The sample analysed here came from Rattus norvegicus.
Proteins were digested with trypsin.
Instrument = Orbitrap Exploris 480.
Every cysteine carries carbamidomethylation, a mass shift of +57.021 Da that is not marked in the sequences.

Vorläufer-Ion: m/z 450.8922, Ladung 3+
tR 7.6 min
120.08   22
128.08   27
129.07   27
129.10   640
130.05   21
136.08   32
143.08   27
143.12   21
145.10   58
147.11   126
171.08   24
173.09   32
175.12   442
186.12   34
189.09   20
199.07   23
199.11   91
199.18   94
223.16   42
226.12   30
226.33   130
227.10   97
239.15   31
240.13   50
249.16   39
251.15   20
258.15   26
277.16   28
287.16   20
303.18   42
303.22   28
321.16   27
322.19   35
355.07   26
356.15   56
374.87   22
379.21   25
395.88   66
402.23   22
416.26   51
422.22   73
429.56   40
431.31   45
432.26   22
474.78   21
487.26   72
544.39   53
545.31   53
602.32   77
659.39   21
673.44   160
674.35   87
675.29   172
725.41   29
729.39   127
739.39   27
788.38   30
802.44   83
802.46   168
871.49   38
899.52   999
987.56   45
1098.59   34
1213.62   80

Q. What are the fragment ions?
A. y1+ (175.12) | y5+ (674.35) | y6+ (802.44) | y10++ (602.32) | y4+ (545.31) | y3+ (416.26) | y8+ (987.56) | y2+ (303.18) | prec-CH4SO+++ (429.56) | y9-H2O+ (1098.59) | b2-CH4SO+ (171.08)

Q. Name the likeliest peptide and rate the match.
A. M(+15.99)SEGKKEELQR, confident, 99%

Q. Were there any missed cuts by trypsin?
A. The chain stayed uncut after K5 and K6, which makes 2.

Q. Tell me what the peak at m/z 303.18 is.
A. mz=303.18; ion=y2+; description=the last 2 residues (QR), charge 1+